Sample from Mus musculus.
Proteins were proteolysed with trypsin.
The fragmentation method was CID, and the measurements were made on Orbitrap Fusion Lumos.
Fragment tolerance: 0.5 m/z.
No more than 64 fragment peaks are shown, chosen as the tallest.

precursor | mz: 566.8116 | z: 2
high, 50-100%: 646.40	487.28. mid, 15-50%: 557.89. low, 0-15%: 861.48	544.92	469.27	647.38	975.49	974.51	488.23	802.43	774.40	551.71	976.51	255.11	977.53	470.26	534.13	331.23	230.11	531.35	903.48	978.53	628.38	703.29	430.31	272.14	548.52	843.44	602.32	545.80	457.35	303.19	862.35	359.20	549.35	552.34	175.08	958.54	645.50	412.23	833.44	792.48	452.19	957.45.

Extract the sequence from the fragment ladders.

From precursor m/z 566.8116 and charge 2+, the neutral mass comes to 1131.609 Da.

In the y series, reading runs from the C-terminus and begins at water plus a proton (19.018):
y2 272.14: +253.12 = maybe P + R; order not shown
y3 359.20: +87.06 = S
y4 487.28: +128.08 = Q
y5 602.32: +115.04 = D
y6 703.29: +100.97 = T
y7 802.43: +99.14 = V
Last y -> MH+ (whole peptide): 330.19 = T with the terminal +229.16

b ions, from the N-terminus, starting at a proton (1.007):
b1 331.23: +330.22 = T with the terminal +229.16
b2 430.31: +99.08 = V
b3 531.35: +101.04 = T
b4 646.40: +115.05 = D
b5 774.40: +128.00 = Q
b6 861.48: +87.08 = S
b7 958.54: +97.06 = P
From: last b ion; to: whole peptide (MH+ - H2O); difference: 156.07 = R

Sequence matched: [+229.1629]-TVTDQSPR (theoretical mass 1131.609 Da).

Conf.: 99%
Fragment annotation: 255.11 [y2-NH3] | 272.14 [y2] | 303.19 [a1] | 331.23 [b1] | 359.20 [y3] | 430.31 [b2] | 469.27 [y4-H2O] | 487.28 [y4] | 488.23 [y4 iso1] | 531.35 [b3] | 557.89 [precursor-H2O 2+] | 602.32 [y5] | 628.38 [b4-H2O] | 646.40 [b4] | 647.38 [b4 iso1] | 703.29 [y6] | 774.40 [b5] | 802.43 [y7] | 843.44 [b6-H2O] | 861.48 [b6] | 862.35 [b6 iso1] | 958.54 [b7]